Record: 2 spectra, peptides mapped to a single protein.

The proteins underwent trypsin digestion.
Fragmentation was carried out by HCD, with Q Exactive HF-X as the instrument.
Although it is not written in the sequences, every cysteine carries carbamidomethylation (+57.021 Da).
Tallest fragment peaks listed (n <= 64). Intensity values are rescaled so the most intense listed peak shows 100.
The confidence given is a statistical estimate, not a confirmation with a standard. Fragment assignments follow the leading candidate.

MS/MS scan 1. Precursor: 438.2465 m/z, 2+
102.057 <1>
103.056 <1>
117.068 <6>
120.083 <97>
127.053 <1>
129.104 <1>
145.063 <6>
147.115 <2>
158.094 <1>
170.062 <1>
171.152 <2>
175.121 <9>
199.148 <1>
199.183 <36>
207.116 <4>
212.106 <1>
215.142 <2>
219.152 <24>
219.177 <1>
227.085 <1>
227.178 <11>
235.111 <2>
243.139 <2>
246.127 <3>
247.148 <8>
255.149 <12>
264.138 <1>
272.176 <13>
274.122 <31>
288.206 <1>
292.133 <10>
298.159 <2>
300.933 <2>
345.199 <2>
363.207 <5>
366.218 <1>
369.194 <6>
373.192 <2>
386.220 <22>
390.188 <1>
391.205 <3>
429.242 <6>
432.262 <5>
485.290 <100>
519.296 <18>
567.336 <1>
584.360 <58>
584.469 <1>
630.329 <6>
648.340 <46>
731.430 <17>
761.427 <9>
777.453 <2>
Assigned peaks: a2 at 117.068 | imm F at 120.083 | b2-H2O at 127.053 | b2 at 145.063 | y1-NH3 at 158.094 | internal VV-CO at 171.152 | y1 at 175.121 | internal VV at 199.148 | internal SF-CO at 207.116 | internal NP at 212.106 | internal FV-CO at 219.152 | internal SF at 235.111 | internal FV at 247.148 | y2-NH3 at 255.149 | a3 at 264.138 | y2 at 272.176 | b3-H2O at 274.122 | b3 at 292.133 | a4 at 363.207 | y6++ at 366.218 | y3-NH3 at 369.194 | b4-H2O at 373.192 | y3 at 386.220 | b4 at 391.205 | p-H2O++ at 429.242 | y4 at 485.290 | y5-NH3 at 567.336 | y5 at 584.360 | y6 at 731.430
Call: GSFVVNPR
Confidence: almost certain

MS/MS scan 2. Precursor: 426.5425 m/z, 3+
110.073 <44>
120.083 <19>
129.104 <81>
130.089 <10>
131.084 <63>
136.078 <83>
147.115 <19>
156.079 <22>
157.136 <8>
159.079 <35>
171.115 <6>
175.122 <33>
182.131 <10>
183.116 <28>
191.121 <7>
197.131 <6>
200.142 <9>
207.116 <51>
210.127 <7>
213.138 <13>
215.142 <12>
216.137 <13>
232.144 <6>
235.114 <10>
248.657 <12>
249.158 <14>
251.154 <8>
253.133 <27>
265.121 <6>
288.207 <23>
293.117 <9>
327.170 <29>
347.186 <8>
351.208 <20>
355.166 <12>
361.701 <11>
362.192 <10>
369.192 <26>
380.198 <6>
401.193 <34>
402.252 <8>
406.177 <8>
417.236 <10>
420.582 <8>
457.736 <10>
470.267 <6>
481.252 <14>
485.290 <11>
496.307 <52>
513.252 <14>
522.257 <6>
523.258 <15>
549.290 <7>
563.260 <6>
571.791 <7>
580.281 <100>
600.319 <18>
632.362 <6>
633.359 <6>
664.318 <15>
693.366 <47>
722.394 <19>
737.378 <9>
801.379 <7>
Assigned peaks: imm H at 110.073 | imm Y at 136.078 | y1 at 175.122 | a2 at 207.116 | y2 at 232.144 | b2 at 235.114 | y7-CH4SO++ at 369.192 | internal EIH at 380.198 | y7++ at 401.193 | y4 at 402.252 | y8++ at 457.736 | y5-CH4SO at 485.290 | y9-H2O++ at 513.252 | y9++ at 522.257 | y5 at 549.290 | y6-CH4SO at 600.319 | y6 at 664.318 | y7-CH4SO at 737.378 | y7 at 801.379
Call: AYEIHDM[Oxidation]GIGR
Confidence: almost certain

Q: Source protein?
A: Alkyl hydroperoxide reductase C (ahpC, A0A2R8A3S0, Carnobacterium divergens).

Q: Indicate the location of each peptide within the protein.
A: GSFVVNPR (121-128), AYEIHDMGIGR (133-143).

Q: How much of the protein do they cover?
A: 19 of 187 residues, which is 10%.